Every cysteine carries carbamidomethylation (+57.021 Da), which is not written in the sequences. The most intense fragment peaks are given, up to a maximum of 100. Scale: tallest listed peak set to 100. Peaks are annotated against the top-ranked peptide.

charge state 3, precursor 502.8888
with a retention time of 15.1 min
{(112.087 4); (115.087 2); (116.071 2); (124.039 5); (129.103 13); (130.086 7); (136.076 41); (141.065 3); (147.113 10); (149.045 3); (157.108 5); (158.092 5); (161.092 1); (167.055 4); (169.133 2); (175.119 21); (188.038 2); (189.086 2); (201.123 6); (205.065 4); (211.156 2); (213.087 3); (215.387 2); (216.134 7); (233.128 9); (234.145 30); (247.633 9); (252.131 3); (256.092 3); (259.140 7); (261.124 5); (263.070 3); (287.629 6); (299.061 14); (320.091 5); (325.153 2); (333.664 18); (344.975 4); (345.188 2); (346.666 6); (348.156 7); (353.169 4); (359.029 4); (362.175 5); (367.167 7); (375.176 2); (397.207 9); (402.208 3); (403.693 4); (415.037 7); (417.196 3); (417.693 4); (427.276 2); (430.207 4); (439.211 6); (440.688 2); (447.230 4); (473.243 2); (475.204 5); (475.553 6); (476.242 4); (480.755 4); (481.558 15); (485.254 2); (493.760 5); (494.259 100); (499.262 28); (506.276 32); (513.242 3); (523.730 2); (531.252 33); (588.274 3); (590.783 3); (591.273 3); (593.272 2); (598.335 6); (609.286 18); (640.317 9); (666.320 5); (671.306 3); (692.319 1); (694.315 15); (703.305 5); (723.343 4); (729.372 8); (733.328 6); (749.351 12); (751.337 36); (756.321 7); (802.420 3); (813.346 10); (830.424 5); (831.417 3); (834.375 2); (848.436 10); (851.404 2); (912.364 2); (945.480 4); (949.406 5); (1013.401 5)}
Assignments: {"y4": 494.259, "Y immonium": 136.076, "b7": 751.337, "b5": 531.252, "y2": 234.145, "y5": 609.286, "precursor-CH4SO+++": 481.558, "b6": 694.315, "y1-H2O": 129.103, "y7": 813.346, "y1": 147.113, "y3": 397.207, "y4++": 247.633, "int(PY-CO)": 233.128, "int(PYS)": 348.156, "b7-H2O++": 367.167, "y6": 756.321, "y2-H2O": 216.134, "y1-NH3": 130.086, "b7-H2O": 733.328, "b9": 1013.401, "a6": 666.320, "int(PY)": 261.124, "b9-CH4SO": 949.406, "int(GM[Oxidation]D)": 320.091, "y12++": 703.305, "int(SRGE)": 430.207, "a7": 723.343, "int(GM[Oxidation])": 205.065, "R-NH3 immonium": 112.087, "int(DP)": 213.087, "int(M[Oxidation]D)": 263.070, "y12-CH4SO++": 671.306, "b4": 402.208, "b5-H2O": 513.242, "y5-H2O": 591.273, "b3": 345.188, "b2": 189.086, "b8-H2O++": 440.688, "b8-CH4SO": 834.375, "a2": 161.092}
Peptide: TSRGEYGM[Oxidation]DPYSK
Match confidence: 0.99
PTMs: oxidation on M8
Elemental formula: C63H95N17O24S
Mass error: -0.7 ppm
Backbone bonds with an ion: 12 of 12
Source protein: ATP-dependent Clp protease proteolytic subunit (clpP, Q0RPH2)
Residues: 35-47
Species: Frankia alni
Observed mass: 1505.645 Da
Order not shown by the fragments: none

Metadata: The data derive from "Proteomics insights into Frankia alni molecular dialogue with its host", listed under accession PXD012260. organism=Frankia alni ACN14a. Sample conditions: strain: ACN14a. Digestion of the proteins employed trypsin. The spectra were recorded on Q Exactive.